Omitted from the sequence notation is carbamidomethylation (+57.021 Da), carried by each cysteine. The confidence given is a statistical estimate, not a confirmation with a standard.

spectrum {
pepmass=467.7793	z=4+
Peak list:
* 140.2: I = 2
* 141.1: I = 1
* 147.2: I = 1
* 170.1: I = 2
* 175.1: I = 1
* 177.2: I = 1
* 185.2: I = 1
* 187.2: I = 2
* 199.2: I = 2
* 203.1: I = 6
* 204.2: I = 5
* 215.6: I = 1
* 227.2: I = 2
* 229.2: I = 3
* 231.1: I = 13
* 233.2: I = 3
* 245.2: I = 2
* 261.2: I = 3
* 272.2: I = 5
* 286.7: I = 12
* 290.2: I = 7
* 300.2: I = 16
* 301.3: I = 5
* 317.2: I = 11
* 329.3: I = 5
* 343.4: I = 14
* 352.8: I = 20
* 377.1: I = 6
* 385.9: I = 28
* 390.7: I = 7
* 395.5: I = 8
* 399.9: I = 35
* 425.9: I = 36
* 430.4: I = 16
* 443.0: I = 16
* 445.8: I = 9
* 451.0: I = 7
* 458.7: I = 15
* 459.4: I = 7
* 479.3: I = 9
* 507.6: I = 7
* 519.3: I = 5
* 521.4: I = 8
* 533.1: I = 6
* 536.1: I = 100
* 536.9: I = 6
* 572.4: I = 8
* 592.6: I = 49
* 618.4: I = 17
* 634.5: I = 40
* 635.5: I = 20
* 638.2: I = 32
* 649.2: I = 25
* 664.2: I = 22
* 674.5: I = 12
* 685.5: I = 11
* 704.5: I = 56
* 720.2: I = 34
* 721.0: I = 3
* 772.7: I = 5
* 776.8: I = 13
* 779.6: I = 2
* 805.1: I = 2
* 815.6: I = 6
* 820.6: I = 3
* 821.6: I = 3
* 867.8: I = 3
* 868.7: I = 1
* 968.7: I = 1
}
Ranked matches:
1) GKRDDLLGLKENVIIGK	0.99
Mods: none | Share of listed intensity explained: 43% | Bond coverage: 8 of 16 | Protein's organism: Staphylococcus aureus | Observed mass: 1867.088 Da
Peak annotations: 187.2 is y2-NH3, 229.2 is b4++, 286.7 is b5++, 300.2 is y3-NH3, 317.2 is y3, 343.4 is b6++, 399.9 is b7++, 430.4 is y4, 451.0 is y8++, 507.6 is y9++, 536.1 is y10++, 572.4 is b5, 592.6 is y11++, 649.2 is y12++, 685.5 is b6, 720.2 is b13++, 776.8 is b14++

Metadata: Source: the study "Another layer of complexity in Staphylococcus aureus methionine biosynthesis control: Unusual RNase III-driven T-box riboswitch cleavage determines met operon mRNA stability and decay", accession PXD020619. The sample material stems from Staphylococcus aureus subsp. aureus str. Newman. The sample: strain: Newman; material: cells; medium: chemically defined medium without methionine; treatment: methionine addition after methionine deprivation; dose: 10 mM methionine. Digestion: trypsin. Fragment masses are of low resolution, good to about 0.5 m/z.